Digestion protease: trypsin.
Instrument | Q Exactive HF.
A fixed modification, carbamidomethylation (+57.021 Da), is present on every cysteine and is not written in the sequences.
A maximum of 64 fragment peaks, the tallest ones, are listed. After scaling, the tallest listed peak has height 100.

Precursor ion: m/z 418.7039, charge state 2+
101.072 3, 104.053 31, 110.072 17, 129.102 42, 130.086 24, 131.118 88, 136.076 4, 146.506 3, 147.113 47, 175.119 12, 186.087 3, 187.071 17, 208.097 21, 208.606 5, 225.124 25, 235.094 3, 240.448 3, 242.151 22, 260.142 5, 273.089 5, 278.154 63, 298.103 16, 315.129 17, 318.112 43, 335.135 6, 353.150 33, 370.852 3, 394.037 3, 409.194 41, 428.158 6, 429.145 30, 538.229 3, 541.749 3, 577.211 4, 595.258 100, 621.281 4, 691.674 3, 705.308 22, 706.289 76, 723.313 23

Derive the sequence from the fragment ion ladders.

In neutral form, the 2+ precursor at m/z 418.7039 has a mass of 835.393 Da.

y ladder from the C-terminus, baseline water + proton = 19.018:
y1 147.113: +128.095 = K
y2 278.154: +131.041 = M
y3 409.194: +131.040 = M
y? 595.258: +186.064 = a gap, perhaps W, or A + D, or E + G
y? 723.313: +128.055 = Q
Difference between MH+ and the last y ion: 113.09 = L/I

These steps get as far as LQ[186.064 Da]MMK, leaving the gaps open. L = Leu or Ile.

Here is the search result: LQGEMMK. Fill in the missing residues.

The gap of 186.064 is GE, calculated 186.064.
Whole peptide: calculated 835.393 Da, measured 835.393.

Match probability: 99%
Labelled peaks:
ion	m/z
y5	595.258
y6-NH3	706.289
y2	278.154
y1	147.113
GEM internal	318.112
y1-H2O	129.102
y3	409.194
immonium M	104.053
b2-NH3	225.124
y1-NH3	130.086
y6	723.313
b2	242.151
y6-H2O	705.308
GE internal	187.071
QGE internal	315.129
y2-H2O	260.142
immonium Q	101.072
QG internal	186.087